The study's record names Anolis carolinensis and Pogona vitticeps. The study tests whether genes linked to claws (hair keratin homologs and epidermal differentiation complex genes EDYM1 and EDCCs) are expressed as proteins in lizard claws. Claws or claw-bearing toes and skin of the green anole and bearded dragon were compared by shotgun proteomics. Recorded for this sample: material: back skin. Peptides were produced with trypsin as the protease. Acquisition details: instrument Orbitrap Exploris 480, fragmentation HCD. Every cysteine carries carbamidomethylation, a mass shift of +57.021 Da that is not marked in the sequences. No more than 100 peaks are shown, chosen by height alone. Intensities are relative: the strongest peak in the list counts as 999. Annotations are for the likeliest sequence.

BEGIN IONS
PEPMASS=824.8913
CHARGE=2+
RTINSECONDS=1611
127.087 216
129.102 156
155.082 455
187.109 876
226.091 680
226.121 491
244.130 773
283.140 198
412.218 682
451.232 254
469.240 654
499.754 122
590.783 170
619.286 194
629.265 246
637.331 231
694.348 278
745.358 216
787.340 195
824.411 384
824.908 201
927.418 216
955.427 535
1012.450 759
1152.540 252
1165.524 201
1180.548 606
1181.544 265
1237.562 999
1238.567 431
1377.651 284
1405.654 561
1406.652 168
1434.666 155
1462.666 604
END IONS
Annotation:
| m/z | ion |
|---|---|
| 127.087 | internal-GP-CO |
| 155.082 | internal-GP |
| 187.109 | y2 |
| 226.121 | y3-H2O |
| 244.130 | y3 |
| 283.140 | internal-GPAG |
| 412.218 | y5 |
| 451.232 | internal-PAGPAG |
| 469.240 | y6 |
| 590.783 | b13++ |
| 619.286 | b14++ |
| 629.265 | b6 |
| 637.331 | y8 |
| 694.348 | y9 |
| 787.340 | b8 |
| 955.427 | b10 |
| 1012.450 | b11 |
| 1152.540 | a13 |
| 1180.548 | b13 |
| 1181.544 | b13 iso1 |
| 1237.562 | b14 |
| 1238.567 | b14 iso1 |
| 1377.651 | a16 |
| 1405.654 | b16 |
| 1406.652 | b16 iso1 |
| 1462.666 | b17 |
Peptide candidates: {"NGDRGETGPAGPAGPAGPA": "high"}
PTMs: none; Calculated mass: 1647.7601 Da; Bond coverage: 8 of 18; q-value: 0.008; Neutral mass: 1647.768 Da; Termini: one end was not made by the enzyme; Order taken from the database: N1-E6, T7-G8, P9-A10, P12-A13, P15-A16, P18-A19